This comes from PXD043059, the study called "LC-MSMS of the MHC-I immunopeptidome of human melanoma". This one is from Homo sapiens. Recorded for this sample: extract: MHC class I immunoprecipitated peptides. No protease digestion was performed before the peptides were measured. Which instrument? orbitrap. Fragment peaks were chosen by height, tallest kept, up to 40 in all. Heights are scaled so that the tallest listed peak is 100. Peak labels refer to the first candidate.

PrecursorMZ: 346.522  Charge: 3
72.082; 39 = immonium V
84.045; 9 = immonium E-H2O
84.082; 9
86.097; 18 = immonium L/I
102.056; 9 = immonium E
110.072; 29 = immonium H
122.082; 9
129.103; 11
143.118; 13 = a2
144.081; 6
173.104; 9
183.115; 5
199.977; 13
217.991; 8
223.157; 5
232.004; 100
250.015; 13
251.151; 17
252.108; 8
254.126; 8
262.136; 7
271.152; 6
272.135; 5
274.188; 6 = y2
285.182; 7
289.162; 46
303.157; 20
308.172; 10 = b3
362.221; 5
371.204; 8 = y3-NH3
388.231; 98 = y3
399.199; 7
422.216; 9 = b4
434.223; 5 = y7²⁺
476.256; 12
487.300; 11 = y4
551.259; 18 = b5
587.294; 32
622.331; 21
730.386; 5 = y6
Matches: {"GLHNEVNRV": "99%"}
Modified residues: none; Calculated monoisotopic mass: 1036.5414 Da; Bond coverage: 6 of 8; From protein: Ubiquitin carboxyl-terminal hydrolase 2 (USP2, O75604); Position in protein: 368-376; Neutral mass: 1036.544 Da; Order taken from the database: G1-L2, R8-V9